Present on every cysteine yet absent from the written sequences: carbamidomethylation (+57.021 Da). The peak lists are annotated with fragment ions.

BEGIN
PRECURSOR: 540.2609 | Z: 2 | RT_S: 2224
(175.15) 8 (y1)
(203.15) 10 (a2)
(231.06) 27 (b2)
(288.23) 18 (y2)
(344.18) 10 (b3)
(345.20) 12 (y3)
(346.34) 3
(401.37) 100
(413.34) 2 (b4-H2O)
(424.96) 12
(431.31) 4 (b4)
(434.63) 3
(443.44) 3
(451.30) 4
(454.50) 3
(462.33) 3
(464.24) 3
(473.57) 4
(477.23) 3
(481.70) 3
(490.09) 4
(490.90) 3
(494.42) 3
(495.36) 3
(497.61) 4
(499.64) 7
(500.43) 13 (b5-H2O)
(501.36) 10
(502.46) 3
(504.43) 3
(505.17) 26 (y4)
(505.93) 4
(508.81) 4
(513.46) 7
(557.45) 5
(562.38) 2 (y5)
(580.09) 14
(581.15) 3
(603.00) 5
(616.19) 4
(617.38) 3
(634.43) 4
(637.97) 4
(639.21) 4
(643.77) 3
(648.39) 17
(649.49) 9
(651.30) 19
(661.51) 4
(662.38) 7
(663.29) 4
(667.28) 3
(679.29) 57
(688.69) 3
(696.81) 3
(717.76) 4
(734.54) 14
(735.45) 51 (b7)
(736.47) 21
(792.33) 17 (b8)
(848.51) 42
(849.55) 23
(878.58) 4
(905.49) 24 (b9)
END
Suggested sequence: ETLSSGCGLR (confidence 99%)
Chemical formula: C42H74N14O17S
Theoretical neutral mass: 1078.5077 Da
Share of listed intensity explained: 32%
Backbone bonds with an ion: 8 of 9
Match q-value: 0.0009
Protein: Neurotrypsin (Prss12, G3V801)
Position in protein: 499-508
Neutral mass: 1078.507 Da

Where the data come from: The peptides result from digestion with trypsin. Fragment masses are of low resolution, good to about 0.5 m/z.